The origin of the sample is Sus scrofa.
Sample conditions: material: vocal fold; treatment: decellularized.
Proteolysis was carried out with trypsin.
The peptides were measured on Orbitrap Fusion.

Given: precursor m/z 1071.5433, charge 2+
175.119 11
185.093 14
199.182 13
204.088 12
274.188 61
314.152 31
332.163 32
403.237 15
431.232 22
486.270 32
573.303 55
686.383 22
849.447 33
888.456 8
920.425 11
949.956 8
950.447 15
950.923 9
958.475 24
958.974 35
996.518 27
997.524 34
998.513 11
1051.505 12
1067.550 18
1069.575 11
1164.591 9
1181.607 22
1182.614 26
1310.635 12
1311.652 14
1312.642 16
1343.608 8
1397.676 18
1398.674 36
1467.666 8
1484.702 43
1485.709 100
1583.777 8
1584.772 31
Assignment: LLPSFVSSENAFYLSPDVR via the M+1 peak
Estimated confidence: 0.35
Other contenders: another sequence or form (confidence 0.65)
Observed mass: 2141.072 Da (M+1 peak)
Peak annotations:
* 175.119 = y1
* 185.093 = internal PS
* 199.182 = a2
* 274.188 = y2
* 314.152 = internal PSF-H2O
* 332.163 = internal PSF
* 431.232 = internal PSFV
* 486.270 = y4
* 573.303 = y5
* 686.383 = y6
* 849.447 = y7
* 996.518 = y8
* 997.524 = y8 isotope
* 1067.550 = y9
* 1181.607 = y10
* 1182.614 = y10 isotope
* 1310.635 = y11
* 1397.676 = y12
* 1398.674 = y12 isotope
* 1467.666 = y13-NH3
* 1484.702 = y13
* 1485.709 = y13 isotope
* 1583.777 = y14
* 1584.772 = y14 isotope